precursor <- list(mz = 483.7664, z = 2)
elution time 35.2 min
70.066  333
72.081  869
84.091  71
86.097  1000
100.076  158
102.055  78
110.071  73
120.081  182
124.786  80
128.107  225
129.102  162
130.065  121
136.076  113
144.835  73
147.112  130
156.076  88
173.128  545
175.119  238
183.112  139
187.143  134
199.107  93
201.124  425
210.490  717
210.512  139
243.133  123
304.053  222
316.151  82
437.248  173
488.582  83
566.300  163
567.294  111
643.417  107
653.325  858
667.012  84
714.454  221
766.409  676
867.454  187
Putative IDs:
- VTLSEVYR (prob. 99%)
Chemical formula: C43H71N11O14
Monoisotopic mass: 965.5182 Da
Intensity explained: 58%
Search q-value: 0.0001
Protein match: Peroxiredoxin PRX3 (PRX3, A0A125YZK4)
Stretches of unproven order: S4-E5, V6-Y7
Ion assignments: 86.10 (L/I immonium) | 72.08 (V immonium) | 653.33 (y5) | 766.41 (y6) | 173.13 (a2) | 201.12 (b2) | 175.12 (y1) | 867.45 (y7) | 437.25 (y3) | 183.11 (b2-H2O) | 136.08 (Y immonium) | 316.15 (int(SEV)) | 102.06 (E immonium)

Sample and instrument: Sample source (organism): Toxoplasma gondii. Proteolysis was carried out with trypsin. The instrument was Q Exactive HF.